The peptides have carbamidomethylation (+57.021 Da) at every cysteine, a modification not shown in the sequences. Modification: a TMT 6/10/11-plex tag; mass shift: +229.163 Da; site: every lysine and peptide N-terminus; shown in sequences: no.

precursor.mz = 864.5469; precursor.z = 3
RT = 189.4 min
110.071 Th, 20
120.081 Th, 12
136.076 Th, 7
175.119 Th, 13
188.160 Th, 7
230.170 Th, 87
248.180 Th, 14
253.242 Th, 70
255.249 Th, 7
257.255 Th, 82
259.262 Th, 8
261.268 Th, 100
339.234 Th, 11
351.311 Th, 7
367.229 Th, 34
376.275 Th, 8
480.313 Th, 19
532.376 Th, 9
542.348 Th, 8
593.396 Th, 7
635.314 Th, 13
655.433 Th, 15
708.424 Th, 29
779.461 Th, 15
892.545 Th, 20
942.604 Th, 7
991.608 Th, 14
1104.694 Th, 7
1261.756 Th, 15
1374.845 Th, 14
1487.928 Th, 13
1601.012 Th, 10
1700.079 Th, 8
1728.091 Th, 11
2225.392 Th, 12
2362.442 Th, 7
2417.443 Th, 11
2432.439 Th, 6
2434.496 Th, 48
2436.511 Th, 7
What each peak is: immonium H (110.071) | y1 (175.119) | intact tag (230.170) | a1 (339.234) | b1 (367.229) | b2 (480.313) | y2 (532.376) | b3 (593.396) | b4 (708.424) | b5 (779.461) | b6 (892.545) | y12^2 (942.604) | b7 (991.608) | b8 (1104.694) | y6 (1261.756) | y7 (1374.845) | y8 (1487.928) | y9 (1601.012) | y10 (1700.079) | y15 (2225.392)
Candidates:
1. HLLDALVLLINKEEKR (prob. 99%)
PTMs: only the fixed ones | Precursor error: +1.8 ppm | Intensity explained: 45% | Cleavages seen: 12 of 15 | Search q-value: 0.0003 | Protein match: Cofilin (MGAL_10B014486, A0A8B6CVU1) | Residues: 28-43 | Taxon: Mytilus galloprovincialis | Precursor neutral mass: 2590.619 Da | Order not shown by the fragments: N11-E14

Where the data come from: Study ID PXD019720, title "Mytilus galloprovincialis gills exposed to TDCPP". Sampled organism(s): Mytilus galloprovincialis. Experimental condition: run type: fraction series; material: gills; mixed conditions: control, solvent control (acetone) and TDCPP 10 µg/L at 7 and 28 days; extract: high pH reversed-phase peptide fraction; fraction: fraction 8. Proteolysis was carried out with trypsin. These spectra were measured on LTQ Orbitrap Elite.